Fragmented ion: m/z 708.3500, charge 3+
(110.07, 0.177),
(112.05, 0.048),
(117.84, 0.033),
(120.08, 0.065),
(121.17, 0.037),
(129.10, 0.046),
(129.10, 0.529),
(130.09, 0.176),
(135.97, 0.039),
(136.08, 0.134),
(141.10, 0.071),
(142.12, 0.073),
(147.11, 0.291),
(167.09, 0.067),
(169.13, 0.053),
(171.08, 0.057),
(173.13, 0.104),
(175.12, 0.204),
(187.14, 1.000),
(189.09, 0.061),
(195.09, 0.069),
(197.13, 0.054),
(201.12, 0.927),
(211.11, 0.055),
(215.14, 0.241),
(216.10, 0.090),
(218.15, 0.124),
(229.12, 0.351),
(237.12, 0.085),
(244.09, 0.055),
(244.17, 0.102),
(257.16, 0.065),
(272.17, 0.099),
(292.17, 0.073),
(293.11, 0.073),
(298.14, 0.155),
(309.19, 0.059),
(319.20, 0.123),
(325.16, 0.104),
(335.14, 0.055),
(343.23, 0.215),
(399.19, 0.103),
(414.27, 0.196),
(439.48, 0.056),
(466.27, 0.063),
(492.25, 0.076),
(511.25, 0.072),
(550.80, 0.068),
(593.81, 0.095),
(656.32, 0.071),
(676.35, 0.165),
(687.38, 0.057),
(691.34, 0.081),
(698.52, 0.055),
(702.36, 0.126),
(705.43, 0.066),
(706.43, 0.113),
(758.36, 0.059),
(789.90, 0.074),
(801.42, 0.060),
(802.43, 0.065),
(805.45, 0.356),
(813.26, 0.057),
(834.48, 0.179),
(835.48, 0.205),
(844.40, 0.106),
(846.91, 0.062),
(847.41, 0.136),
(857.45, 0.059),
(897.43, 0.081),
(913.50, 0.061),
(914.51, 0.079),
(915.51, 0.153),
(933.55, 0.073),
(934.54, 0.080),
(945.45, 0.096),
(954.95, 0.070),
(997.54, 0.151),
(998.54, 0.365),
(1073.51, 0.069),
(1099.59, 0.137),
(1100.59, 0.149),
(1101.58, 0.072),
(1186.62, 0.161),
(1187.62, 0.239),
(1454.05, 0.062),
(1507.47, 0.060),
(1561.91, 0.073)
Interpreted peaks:
147.11	y1
218.15	y2
319.20	y3
466.27	y4
805.45	y7
933.55	y8
846.91	y15 2+
897.43	y16 2+
215.14	b2
129.10	y1-H2O
130.09	y1-NH3
201.12	y2-NH3
945.45	y17-H2O 2+
197.13	b2-H2O
187.14	a2
120.08	imm. F
847.41	y15 2+ iso1
934.54	y8 iso1
Hits: {"TINTNGDTN[Deamidated]EQKPEIFTAK isolated at M+1": 0.85, "another sequence or form": 0.15}
Formula: C90H144N24O35
Calculated monoisotopic mass: 2121.0226 Da
Matched intensity: 39%

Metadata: Source organism: Borreliella burgdorferi. The sample: run type: fraction series; strain: B31-5A4; extract: total proteome, high pH reversed-phase fractionation; fraction: fraction 1.